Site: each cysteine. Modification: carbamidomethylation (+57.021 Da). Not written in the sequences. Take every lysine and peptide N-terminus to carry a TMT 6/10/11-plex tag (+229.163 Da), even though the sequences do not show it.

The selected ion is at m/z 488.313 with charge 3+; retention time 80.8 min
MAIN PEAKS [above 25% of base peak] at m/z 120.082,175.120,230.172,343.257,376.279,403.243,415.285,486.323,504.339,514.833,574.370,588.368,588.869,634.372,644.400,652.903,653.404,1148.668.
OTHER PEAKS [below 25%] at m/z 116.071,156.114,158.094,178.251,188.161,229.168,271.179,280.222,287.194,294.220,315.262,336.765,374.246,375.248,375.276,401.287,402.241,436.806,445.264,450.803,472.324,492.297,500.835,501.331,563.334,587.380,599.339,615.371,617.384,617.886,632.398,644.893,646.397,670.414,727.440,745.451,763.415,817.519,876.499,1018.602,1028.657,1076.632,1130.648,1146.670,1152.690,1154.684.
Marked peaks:
175.120 y1
492.297 y4
563.334 y5
634.372 y6
763.415 y7
876.499 y8
294.220 b1^2
415.285 b3^2
450.803 b4^2
486.323 b5^2
1028.657 b6
514.833 b6^2
588.368 b7^2
158.094 y1-17
271.179 y2-17
120.082 immonium F
230.172 cleaved tag
588.869 b7^2 iso1
Call: KLEAAGFLR [0.99]
Mods: only the fixed ones
Theoretical neutral mass: 1461.9073 Da
Intensity explained: 41%
Backbone bonds with an ion: 8 of 8
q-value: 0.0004
Protein match: Transcriptional regulator, MarR family (Dhaf_1292, B8G230)
Protein positions: 73-81
Organism: Desulfitobacterium hafniense
Precursor neutral mass: 1461.917 Da
Residues the ladder does not order: none

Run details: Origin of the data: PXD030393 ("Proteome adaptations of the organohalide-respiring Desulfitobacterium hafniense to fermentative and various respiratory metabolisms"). Organism(s): Desulfitobacterium hafniense DCB-2. Experimental condition: strain: DCB-2; material: cells; extract: OFF-Gel peptide fraction; fraction: 12. Enzyme used for proteolysis: trypsin. MS instrument: Orbitrap Fusion Lumos | fragmentation: HCD.